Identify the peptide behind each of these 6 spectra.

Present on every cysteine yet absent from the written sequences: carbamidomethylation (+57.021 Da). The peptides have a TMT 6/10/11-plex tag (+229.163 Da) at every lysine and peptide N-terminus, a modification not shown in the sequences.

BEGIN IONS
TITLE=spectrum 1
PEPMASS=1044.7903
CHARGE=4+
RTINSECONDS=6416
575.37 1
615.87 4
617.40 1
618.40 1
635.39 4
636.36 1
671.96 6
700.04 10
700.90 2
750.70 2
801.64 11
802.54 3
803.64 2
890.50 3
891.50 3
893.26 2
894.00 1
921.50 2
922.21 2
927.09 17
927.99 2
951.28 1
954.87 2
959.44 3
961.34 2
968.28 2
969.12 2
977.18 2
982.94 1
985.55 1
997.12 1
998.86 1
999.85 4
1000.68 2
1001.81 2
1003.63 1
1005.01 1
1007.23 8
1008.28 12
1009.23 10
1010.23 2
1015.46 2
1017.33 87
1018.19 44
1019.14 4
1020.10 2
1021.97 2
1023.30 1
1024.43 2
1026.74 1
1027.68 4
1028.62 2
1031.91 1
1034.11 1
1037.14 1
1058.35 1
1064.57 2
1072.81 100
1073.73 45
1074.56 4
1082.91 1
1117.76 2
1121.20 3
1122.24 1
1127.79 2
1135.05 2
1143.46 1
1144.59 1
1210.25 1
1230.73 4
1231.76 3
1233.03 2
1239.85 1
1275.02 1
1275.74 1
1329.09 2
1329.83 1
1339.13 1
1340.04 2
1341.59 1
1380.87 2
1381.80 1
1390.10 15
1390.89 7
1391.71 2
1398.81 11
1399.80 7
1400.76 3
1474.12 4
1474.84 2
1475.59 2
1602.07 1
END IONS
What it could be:
* GTAAENKENLDPSNLMPPPNQTPAPDQPFALSTVR (confidence 90%)
PTMs: only the fixed ones; Precursor mass error: -1.0 ppm; Intensity explained: 51%; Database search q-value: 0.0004; Organism: Homo sapiens; Residues whose order the peaks leave open: G1-D11, P12-L15, P18-T22, P23-A24, P25-Q27, P28-R35
Peaks accounted for: 890.50 = y8, 615.87 = y11++ +PDQ, 1398.81 = y13 +PA, 700.04 = y13++, 1017.33 = y19++, 801.64 = b11++, 1007.23 = b15++, 1072.81 = b16++ +M, 1121.20 = b17++ +P, 1390.10 = b22++, 1474.12 = b24++ +PA, 1008.28 = y19-H2O++, 1399.80 = y13 13C

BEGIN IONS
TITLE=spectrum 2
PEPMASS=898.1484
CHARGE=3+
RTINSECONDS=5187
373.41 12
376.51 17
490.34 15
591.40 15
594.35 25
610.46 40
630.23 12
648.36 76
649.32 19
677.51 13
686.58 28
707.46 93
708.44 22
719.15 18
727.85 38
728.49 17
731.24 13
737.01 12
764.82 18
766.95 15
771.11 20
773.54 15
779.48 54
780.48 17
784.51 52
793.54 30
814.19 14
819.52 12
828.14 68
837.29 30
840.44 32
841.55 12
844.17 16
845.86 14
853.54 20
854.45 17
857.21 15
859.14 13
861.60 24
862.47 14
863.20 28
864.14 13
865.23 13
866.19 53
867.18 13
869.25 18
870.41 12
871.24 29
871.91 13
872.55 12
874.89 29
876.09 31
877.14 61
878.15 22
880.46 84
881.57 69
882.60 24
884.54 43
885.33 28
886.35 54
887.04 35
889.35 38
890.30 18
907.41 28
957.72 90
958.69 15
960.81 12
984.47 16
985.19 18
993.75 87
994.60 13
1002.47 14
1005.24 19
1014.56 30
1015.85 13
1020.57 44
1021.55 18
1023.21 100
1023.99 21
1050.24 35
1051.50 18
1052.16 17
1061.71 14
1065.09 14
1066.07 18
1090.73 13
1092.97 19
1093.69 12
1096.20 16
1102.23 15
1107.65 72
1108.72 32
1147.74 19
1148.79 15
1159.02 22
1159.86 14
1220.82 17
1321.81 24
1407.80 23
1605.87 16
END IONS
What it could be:
* NHILPPMDHSTISLQMGTNK (confidence 99%)
PTMs: only the fixed ones; Precursor mass error: -0.3 ppm; Intensity explained: 46%; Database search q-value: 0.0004; Organism: Homo sapiens; Residues whose order the peaks leave open: N1-I3, P5-D8, H9-S10
Peaks accounted for: 490.34 = y2 +NK, 591.40 = y3 +T, 648.36 = y4 +G, 779.48 = y5 +M, 907.41 = y6 +Q, 1020.57 = y7 +L, 1107.65 = y8 +S, 1220.82 = y9 +I, 1321.81 = y10 +T, 773.54 = y12++ +HS, 993.75 = y16++, 1050.24 = y17++ +L, 594.35 = b3 +NHI, 707.46 = b4 +L, 1147.74 = b8, 686.58 = b10++ +HS, 737.01 = b11++ +T, 793.54 = b12++ +I, 837.29 = b13++ +S, 957.72 = b15++ +LQ, 1023.21 = b16++ +M, 1051.50 = b17++ +G, 1102.23 = b18++ +T, 1159.02 = b19++ +N, 677.51 = b10-H2O++, 727.85 = b11-H2O++, 828.14 = b13-H2O++, 884.54 = b6-NH3 or b14-H2O++, 649.32 = y4 13C, 708.44 = b4 13C, 780.48 = y5 13C, 1021.55 = y7 13C, 1108.72 = y8 13C, 1148.79 = b8 13C

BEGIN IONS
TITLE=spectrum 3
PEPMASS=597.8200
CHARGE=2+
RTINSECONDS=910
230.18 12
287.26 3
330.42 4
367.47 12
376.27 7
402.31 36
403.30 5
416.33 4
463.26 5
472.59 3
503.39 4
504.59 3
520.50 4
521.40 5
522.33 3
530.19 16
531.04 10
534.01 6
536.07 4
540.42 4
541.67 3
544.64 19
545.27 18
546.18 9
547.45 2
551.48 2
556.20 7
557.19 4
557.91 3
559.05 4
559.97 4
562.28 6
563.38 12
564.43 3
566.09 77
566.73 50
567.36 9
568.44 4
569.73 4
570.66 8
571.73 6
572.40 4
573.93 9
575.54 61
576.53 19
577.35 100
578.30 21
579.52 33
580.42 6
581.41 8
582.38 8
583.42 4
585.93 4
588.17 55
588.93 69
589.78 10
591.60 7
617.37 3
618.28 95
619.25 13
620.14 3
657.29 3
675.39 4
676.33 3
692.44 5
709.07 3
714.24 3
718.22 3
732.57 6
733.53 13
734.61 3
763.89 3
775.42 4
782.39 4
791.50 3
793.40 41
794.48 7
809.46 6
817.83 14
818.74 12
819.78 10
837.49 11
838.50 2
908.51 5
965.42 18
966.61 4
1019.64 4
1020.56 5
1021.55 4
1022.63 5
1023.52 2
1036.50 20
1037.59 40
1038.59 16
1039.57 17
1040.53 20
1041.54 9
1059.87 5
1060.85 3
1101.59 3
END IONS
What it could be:
* GDTDGGSK (confidence 98%)
PTMs: only the fixed ones; Precursor mass error: -3.3 ppm; Intensity explained: 33%; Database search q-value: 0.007; Organism: Homo sapiens; Residues whose order the peaks leave open: none
Peaks accounted for: 376.27 = y1 +K, 463.26 = y2 +S, 520.50 = y3 +G, 577.35 = y4 +G, 692.44 = y5 +D, 793.40 = y6 +T, 908.51 = y7 +D, 287.26 = b1 +G, 402.31 = b2 +D, 618.28 = b4 +TD, 775.42 = y6-H2O, 657.29 = b5-H2O, 714.24 = b6-H2O, 588.93 = precursor-H2O++, 403.30 = b2 13C, 578.30 = y4 13C, 619.25 = b4 13C, 794.48 = y6 13C

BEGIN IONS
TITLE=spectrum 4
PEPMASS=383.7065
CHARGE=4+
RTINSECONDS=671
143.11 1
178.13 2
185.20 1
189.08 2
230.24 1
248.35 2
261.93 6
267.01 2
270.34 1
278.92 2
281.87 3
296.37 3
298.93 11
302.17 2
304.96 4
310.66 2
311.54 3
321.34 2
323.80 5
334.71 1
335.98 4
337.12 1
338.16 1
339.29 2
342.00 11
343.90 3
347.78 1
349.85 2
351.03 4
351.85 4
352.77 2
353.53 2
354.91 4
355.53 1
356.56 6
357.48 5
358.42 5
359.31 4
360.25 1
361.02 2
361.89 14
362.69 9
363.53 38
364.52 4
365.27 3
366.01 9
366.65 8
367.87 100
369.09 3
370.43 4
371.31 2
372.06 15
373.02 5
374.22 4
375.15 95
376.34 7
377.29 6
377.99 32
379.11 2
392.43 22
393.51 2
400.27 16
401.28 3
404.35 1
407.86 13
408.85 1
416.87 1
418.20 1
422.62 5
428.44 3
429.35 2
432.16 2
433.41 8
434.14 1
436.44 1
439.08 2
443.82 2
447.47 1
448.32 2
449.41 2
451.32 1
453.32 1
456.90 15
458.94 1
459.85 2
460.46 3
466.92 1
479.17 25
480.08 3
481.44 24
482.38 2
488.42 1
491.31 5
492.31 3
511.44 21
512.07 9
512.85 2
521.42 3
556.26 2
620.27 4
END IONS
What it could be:
* M[+15.9949]NEEHNKR (confidence 90%)
PTMs: oxidation on M1; Precursor mass error: -0.6 ppm; Intensity explained: 20%; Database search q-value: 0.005; Residues whose order the peaks leave open: M1-N2, H5-R8
Peaks accounted for: 392.43 = y4++, 456.90 = y5++ +E, 491.31 = b2 +M[+15.9949]N, 620.27 = b3 +E, 375.15 = b4++ +E

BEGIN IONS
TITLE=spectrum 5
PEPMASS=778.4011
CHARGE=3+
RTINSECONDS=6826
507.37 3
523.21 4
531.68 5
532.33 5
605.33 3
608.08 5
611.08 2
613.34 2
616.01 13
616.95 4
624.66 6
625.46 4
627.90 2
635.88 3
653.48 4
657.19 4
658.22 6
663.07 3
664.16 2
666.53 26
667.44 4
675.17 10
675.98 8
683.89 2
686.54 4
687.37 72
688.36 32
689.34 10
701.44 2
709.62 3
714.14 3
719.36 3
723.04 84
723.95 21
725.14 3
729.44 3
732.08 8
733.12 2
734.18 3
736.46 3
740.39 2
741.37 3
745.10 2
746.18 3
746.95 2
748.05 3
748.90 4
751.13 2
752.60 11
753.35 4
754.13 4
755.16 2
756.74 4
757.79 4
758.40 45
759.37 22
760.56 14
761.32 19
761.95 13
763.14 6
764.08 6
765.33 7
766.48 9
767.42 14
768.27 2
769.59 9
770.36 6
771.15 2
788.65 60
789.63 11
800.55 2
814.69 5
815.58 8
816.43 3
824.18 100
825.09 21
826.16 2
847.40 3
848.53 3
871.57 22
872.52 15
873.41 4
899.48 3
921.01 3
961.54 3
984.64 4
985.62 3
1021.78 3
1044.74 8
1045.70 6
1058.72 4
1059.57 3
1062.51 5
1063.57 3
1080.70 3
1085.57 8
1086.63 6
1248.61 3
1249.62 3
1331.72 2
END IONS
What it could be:
* YNPENNTWTLIAPMNVAR (confidence 99%)
PTMs: only the fixed ones; Precursor mass error: -1.0 ppm; Intensity explained: 56%; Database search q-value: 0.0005; Organism: Homo sapiens; Residues whose order the peaks leave open: Y1-N2, P3-N5, P13-R18
Peaks accounted for: 687.37 = y6, 758.40 = y7 +A, 871.57 = y8 +I, 984.64 = y9 +L, 1085.57 = y10 +T, 507.37 = b2 +YN, 847.40 = b5 +PEN, 961.54 = b6 +N, 1062.51 = b7 +T, 1248.61 = b8 +W, 675.17 = b9++ +T, 732.08 = b10++ +L, 788.65 = b11++ +I, 824.18 = b12++ +A, 666.53 = b9-H2O++, 723.04 = b10-H2O++, 688.36 = y6 13C, 759.37 = y7 13C, 985.62 = y9 13C, 1063.57 = b7 13C, 1086.63 = y10 13C, 1249.62 = b8 13C

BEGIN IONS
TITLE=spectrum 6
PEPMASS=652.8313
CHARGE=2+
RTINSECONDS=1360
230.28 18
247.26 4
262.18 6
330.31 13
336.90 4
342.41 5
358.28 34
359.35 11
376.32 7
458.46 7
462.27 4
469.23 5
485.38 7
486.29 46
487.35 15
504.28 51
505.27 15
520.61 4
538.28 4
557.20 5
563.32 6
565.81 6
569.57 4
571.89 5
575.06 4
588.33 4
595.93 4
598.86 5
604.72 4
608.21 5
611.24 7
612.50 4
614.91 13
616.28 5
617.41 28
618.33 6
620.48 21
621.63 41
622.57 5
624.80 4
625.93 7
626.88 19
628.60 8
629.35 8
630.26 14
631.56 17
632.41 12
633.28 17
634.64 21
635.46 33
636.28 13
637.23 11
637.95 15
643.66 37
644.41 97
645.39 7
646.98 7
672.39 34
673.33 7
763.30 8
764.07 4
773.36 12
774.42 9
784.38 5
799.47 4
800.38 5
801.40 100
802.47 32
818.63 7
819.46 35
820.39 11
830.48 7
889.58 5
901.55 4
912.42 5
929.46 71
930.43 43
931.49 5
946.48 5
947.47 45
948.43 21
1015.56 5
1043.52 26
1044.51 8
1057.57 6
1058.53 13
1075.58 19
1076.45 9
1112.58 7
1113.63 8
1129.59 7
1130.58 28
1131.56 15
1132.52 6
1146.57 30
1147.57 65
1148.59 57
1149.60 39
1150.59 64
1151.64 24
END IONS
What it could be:
* QQWEQNSR (confidence 99%)
PTMs: only the fixed ones; Precursor mass error: +0.6 ppm; Intensity explained: 45%; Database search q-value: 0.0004; Organism: Homo sapiens; Residues whose order the peaks leave open: none
Peaks accounted for: 262.18 = y2 +SR, 376.32 = y3 +N, 504.28 = y4 +Q, 633.28 = y5 +E, 819.46 = y6 +W, 947.47 = y7 +Q, 358.28 = b1 +Q, 486.29 = b2 +Q, 672.39 = b3 +W, 801.40 = b4 +E, 929.46 = b5 +Q, 1043.52 = b6 +N, 1130.58 = b7 +S, 616.28 = y5-NH3, 469.23 = b2-NH3, 784.38 = b4-NH3, 912.42 = b5-NH3, 1112.58 = b7-H2O, 1113.63 = b7-NH3, 330.31 = a1, 1015.56 = a6, 643.66 = precursor-H2O++, 359.35 = b1 13C, 487.35 = b2 13C, 505.27 = y4 13C, 673.33 = b3 13C, 802.47 = b4 13C, 820.39 = y6 13C, 930.43 = b5 13C, 948.43 = y7 13C, 1044.51 = b6 13C, 1131.56 = b7 13C

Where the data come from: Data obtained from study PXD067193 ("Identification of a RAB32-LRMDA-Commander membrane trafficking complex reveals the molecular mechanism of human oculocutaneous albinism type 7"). The sample under study is from Homo sapiens. GFP-trap pulldowns from stably transduced cells; on-bead reduction, alkylation, trypsin digestion; TMT 10plex/TMTpro16 labelling, pooling, high-pH RP fractionation; nano-LC Orbitrap Fusion SPS-MS3 data-dependent acquisition; Proteome Discoverer quantification. Conditions of this sample: material: GFP-trap pulldown from cultured cells; treatment: GFP-trap pull-down; method: TMT 10plex, high-pH fractionated, SPS-MS3, Proteome Discoverer result file. The sample was digested using trypsin. The fragments were produced by CID. Low-resolution MS/MS; allow 0.5 m/z on fragment masses.